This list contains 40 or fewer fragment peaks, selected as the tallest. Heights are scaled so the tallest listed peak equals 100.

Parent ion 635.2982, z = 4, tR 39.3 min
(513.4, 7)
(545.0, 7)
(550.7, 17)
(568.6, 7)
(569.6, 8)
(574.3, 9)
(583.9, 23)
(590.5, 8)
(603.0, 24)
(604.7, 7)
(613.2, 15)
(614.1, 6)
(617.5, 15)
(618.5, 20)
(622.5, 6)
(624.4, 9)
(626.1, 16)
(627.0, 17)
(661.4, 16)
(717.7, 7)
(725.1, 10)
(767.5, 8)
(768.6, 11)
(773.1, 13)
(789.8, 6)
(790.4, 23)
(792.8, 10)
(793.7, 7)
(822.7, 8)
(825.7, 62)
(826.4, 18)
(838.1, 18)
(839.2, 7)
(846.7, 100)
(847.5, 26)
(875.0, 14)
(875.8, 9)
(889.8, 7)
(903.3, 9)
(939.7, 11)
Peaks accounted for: 590.5: y5, 661.4: y6 +A, 790.4: y7 +E, 825.7: b15^2+, 875.0: b16^2+ +V, 939.7: b17^2+ +E
Best hit: DKDPIVAAQHDSEQDVEANSQNK, 90%
PTMs: none | Precursor mass error: +0.3 ppm | Share of listed intensity explained: 22% | Bond coverage: 4 of 22 | Protein's organism: Clostridioides difficile | Residues whose order the peaks leave open: D1-D15, N19-K23

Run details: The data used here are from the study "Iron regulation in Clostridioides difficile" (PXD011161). Organism: Clostridioides difficile 050-P50-2011. Sample conditions: material: cells (cytoplasmic proteome); genotype: wild type; treatment: low iron; dose: 0.2 µM iron; time: exponential growth phase; medium: Clostridium difficile minimal medium (CDMM). The protease used was trypsin. Data were collected with CID fragmentation on LTQ Orbitrap Elite. The fragment scans are low resolution (about ±0.5 m/z).